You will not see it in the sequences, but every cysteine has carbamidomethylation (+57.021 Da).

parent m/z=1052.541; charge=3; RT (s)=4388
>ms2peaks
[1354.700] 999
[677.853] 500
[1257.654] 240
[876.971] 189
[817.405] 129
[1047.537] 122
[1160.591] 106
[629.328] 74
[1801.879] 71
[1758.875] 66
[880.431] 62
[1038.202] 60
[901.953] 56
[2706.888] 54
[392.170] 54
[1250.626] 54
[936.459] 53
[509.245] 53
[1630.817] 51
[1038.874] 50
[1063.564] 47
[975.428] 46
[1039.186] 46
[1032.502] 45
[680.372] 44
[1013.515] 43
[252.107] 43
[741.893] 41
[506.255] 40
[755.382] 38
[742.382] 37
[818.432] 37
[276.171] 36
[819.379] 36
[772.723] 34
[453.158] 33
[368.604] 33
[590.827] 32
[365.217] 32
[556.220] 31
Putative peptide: [Carbamyl]-HASAVASKEDSWTLFKPPPVFPVDNSSAK
Est. probability: 90%
Calculated monoisotopic mass: 3154.5724 Da; Intensity explained: 62%; Bond coverage: 8 of 28; Protein's organism: Homo sapiens; Observed mass: 3154.601 Da; Order taken from the database: H1-A2, S3-V5, A6-F15, P19-F21, P22-D24, N25-K29
Peak identities:
252.107  b2
276.171  internal FK
392.170  b4-H2O
506.255  y5
509.245  b5
629.328  y12 2+
677.853  y13 2+
741.893  y14 2+
817.405  y8
1160.591  y11
1257.654  y12
1354.700  y13
1801.879  b16

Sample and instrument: The origin of the sample is Homo sapiens. Sample details: strain: U2OS; treatment: hydroxyurea; time: 2 h; extract: His10-SUMO-2 conjugate purification (denaturing). Proteins were cut into peptides with trypsin. Precursor fragmentation: HCD.